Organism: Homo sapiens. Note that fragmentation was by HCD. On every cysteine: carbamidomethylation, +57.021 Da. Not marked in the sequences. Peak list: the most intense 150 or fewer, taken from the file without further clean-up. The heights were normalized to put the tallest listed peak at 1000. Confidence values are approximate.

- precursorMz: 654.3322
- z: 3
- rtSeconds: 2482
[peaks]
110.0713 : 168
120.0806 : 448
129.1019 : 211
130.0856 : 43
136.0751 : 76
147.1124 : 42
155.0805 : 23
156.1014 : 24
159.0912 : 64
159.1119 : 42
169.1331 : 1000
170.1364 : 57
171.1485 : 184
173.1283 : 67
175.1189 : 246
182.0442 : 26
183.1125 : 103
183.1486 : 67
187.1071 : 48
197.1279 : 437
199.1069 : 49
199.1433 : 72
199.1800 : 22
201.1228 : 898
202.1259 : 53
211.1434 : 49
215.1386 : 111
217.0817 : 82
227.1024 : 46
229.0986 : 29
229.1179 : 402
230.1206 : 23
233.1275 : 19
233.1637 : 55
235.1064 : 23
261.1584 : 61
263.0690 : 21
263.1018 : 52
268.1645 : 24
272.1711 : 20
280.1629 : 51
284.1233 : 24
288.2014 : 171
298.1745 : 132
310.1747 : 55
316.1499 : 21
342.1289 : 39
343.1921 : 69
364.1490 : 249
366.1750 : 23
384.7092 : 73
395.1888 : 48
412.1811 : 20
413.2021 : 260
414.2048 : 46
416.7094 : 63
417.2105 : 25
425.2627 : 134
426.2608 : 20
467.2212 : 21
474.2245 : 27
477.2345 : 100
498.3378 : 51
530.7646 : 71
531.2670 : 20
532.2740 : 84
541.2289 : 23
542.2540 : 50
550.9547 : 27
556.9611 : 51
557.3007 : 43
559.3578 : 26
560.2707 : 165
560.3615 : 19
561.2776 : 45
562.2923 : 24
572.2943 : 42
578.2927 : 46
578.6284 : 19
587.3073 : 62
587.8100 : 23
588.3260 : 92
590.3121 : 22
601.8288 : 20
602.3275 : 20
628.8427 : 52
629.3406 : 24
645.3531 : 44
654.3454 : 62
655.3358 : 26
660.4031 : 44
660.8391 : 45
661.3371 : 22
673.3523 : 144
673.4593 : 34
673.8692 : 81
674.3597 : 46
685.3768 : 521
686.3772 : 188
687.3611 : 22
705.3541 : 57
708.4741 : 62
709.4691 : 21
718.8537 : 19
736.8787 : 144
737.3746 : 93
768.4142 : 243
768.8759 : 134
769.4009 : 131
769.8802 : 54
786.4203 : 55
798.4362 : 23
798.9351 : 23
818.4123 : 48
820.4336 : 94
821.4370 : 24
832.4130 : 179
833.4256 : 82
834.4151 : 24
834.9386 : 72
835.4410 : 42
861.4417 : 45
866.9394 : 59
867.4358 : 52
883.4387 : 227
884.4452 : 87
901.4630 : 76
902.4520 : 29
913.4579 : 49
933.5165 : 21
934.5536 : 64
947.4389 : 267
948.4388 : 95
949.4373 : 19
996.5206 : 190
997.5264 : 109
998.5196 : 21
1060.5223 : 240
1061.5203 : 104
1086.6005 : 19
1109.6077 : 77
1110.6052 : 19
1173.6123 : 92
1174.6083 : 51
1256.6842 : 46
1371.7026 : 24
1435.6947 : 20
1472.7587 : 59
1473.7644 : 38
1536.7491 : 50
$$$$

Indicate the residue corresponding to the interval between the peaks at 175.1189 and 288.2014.
Between the peaks lies a gap of 113.0825, matching leucine or isoleucine (L/I), for which the residue mass is 113.0841.

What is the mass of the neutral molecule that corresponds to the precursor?
It is 1959.975 Da, since (m/z − 1.00728) × 3 gives that value.

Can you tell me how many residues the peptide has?
16 amino acid residues.

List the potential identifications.
  VEPVTDFLLDM(+15.99)PYHIR | 99%

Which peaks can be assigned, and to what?
y1+ (175.1189); y2+ (288.2014); y3+ (425.2627); y4+ (588.3260); y5+ (685.3768); y5++ (343.1921); y6+ (832.4130); y6++ (416.7094); y7+ (947.4389); y7++ (474.2245); y8+ (1060.5223); y8++ (530.7646); y9+ (1173.6123); y9++ (587.3073); y10++ (660.8391); y11+ (1435.6947); y12++ (768.8759); y13++ (818.4123); y14++ (866.9394); y14+++ (578.2927); b2+ (229.1179); b8+ (901.4630); y6-CH4SO+ (768.4142); y6-CH4SO++ (384.7092); y7-CH4SO+ (883.4387); y8-CH4SO+ (996.5206); y9-CH4SO+ (1109.6077); y10-CH4SO+ (1256.6842); y10-CH4SO++ (628.8427); y11-CH4SO+ (1371.7026); y12-CH4SO+ (1472.7587); y12-CH4SO++ (736.8787); y14-CH4SO++ (834.9386); a2+ (201.1228); a3+ (298.1745); internal-PV-CO (169.1331); internal-PV (197.1279); internal-EP-CO (199.1069); internal-TD (217.0817); internal-EP (227.1024); internal-FL-CO (233.1637); internal-DF-CO (235.1064); internal-FL (261.1584); internal-DM(+15.99) (263.0690); internal-DF (263.1018); internal-VTD (316.1499); internal-TDF (364.1490); internal-PVTD (413.2021); internal-TDFL (477.2345); internal-PVTDF (560.2707); internal-PVTDFL (673.3523); H immonium (110.0713); F immonium (120.0806); Y immonium (136.0751); internal-PV-CO 13C (170.1364); a2+ 13C (202.1259); b2+ 13C (230.1206); internal-PVTD 13C (414.2048); y6++ 13C (417.2105); y8++ 13C (531.2670); internal-PVTDF 13C (561.2776); y14+++ 13C (578.6284); y9++ 13C (587.8100); y10-CH4SO++ 13C (629.3406); y10++ 13C (661.3371); internal-PVTDFL 13C (674.3597); y5+ 13C (686.3772); y12-CH4SO++ 13C (737.3746); y14-CH4SO++ 13C (835.4410); y14++ 13C (867.4358); y7-CH4SO+ 13C (884.4452); y7+ 13C (948.4388); y7+ 13C2 (949.4373); y8-CH4SO+ 13C (997.5264); y8+ 13C (1061.5203); y9-CH4SO+ 13C (1110.6052); y9+ 13C (1174.6083); y12-CH4SO+ 13C (1473.7644)